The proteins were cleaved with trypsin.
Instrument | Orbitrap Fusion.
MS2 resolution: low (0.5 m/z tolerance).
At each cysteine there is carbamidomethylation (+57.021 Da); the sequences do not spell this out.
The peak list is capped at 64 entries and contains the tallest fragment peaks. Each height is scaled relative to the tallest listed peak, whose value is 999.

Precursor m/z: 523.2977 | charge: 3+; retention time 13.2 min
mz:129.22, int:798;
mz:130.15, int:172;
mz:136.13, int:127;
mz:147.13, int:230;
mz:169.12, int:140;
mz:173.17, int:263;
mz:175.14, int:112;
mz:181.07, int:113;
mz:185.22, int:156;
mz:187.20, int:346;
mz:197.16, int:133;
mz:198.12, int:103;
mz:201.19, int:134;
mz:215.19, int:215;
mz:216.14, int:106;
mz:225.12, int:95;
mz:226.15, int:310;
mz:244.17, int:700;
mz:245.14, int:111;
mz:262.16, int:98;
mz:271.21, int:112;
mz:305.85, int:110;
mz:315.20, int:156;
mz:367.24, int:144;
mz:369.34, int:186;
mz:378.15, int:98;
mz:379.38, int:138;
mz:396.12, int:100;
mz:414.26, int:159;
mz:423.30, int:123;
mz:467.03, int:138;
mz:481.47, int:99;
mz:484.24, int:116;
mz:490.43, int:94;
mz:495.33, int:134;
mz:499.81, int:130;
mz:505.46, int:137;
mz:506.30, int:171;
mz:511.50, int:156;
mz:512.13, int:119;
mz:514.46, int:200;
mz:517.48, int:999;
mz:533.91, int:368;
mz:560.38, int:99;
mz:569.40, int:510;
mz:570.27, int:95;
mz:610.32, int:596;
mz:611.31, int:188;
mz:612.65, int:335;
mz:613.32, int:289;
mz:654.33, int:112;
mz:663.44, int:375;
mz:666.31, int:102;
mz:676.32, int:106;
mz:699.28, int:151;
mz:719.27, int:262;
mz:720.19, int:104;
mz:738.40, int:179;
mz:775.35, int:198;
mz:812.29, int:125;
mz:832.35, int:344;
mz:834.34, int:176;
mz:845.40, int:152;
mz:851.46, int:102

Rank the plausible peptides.
QNTSASQLKPVVAPK - 99%

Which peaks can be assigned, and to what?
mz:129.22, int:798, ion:?;
mz:130.15, int:172, ion:?;
mz:136.13, int:127, ion:?;
mz:147.13, int:230, ion:y(1);
mz:169.12, int:140, ion:?;
mz:173.17, int:263, ion:?;
mz:175.14, int:112, ion:?;
mz:181.07, int:113, ion:?;
mz:185.22, int:156, ion:?;
mz:187.20, int:346, ion:?;
mz:197.16, int:133, ion:?;
mz:198.12, int:103, ion:?;
mz:201.19, int:134, ion:?;
mz:215.19, int:215, ion:?;
mz:216.14, int:106, ion:?;
mz:225.12, int:95, ion:b(2)-H2O;
mz:226.15, int:310, ion:y(2)-H2O;
mz:244.17, int:700, ion:y(2);
mz:245.14, int:111, ion:?;
mz:262.16, int:98, ion:?;
mz:271.21, int:112, ion:?;
mz:305.85, int:110, ion:y(6) 2+;
mz:315.20, int:156, ion:y(3);
mz:367.24, int:144, ion:?;
mz:369.34, int:186, ion:?;
mz:378.15, int:98, ion:?;
mz:379.38, int:138, ion:?;
mz:396.12, int:100, ion:?;
mz:414.26, int:159, ion:y(4);
mz:423.30, int:123, ion:?;
mz:467.03, int:138, ion:?;
mz:481.47, int:99, ion:?;
mz:484.24, int:116, ion:b(5)-H2O;
mz:490.43, int:94, ion:y(9) 2+;
mz:495.33, int:134, ion:y(5)-H2O;
mz:499.81, int:130, ion:?;
mz:505.46, int:137, ion:?;
mz:506.30, int:171, ion:?;
mz:511.50, int:156, ion:?;
mz:512.13, int:119, ion:?;
mz:514.46, int:200, ion:?;
mz:517.48, int:999, ion:p-H2O 3+;
mz:533.91, int:368, ion:y(10) 2+;
mz:560.38, int:99, ion:?;
mz:569.40, int:510, ion:y(11) 2+;
mz:570.27, int:95, ion:?;
mz:610.32, int:596, ion:y(6);
mz:611.31, int:188, ion:y(6) isotope;
mz:612.65, int:335, ion:y(12) 2+;
mz:613.32, int:289, ion:?;
mz:654.33, int:112, ion:?;
mz:663.44, int:375, ion:y(13) 2+;
mz:666.31, int:102, ion:?;
mz:676.32, int:106, ion:?;
mz:699.28, int:151, ion:b(7)-H2O;
mz:719.27, int:262, ion:?;
mz:720.19, int:104, ion:?;
mz:738.40, int:179, ion:y(7);
mz:775.35, int:198, ion:?;
mz:812.29, int:125, ion:?;
mz:832.35, int:344, ion:?;
mz:834.34, int:176, ion:?;
mz:845.40, int:152, ion:?;
mz:851.46, int:102, ion:?